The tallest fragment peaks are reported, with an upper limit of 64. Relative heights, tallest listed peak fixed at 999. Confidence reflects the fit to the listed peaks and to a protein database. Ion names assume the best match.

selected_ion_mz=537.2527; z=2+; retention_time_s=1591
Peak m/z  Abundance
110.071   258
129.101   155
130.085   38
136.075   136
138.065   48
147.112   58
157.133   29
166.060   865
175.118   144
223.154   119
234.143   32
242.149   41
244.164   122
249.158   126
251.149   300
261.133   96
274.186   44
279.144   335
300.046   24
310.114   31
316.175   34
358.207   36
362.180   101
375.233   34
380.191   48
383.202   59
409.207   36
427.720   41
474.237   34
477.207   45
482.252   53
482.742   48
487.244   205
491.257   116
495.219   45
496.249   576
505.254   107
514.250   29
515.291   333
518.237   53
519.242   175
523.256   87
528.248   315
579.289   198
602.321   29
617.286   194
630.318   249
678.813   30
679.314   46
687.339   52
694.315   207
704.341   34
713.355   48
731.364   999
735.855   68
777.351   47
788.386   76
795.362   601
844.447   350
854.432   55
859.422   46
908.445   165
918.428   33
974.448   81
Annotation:
imm. H 110.071
a1 138.065
b1 166.060
y1 175.118
a2 251.149
b2-H2O 261.133
y2 274.186
b2 279.144
y3-NH3 358.207
b3-H2O 362.180
y3 375.233
b3 380.191
b4-H2O 477.207
b4 495.219
prec-CH4SO++ 505.254
y5-CH4SO 515.291
prec-H2O++ 528.248
y5 579.289
y6-CH4SO 630.318
y6 694.315
y7-CH4SO 731.364
y7-H2O 777.351
y7 795.362
y8-CH4SO 844.447
y8 908.445
Shortlist: {"[Formyl]-HLTDGM[Oxidation]TVR": "high, 90%"}
Theoretical neutral mass: 1072.4971 Da | Intensity explained: 65% | Backbone bonds with an ion: 7 of 8 | Measured neutral mass: 1072.491 Da | Stretches of unproven order: G5-M6

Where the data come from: The peptides result from digestion with trypsin. The measurements used Orbitrap Fusion Lumos as the mass spectrometer and HCD for fragmentation.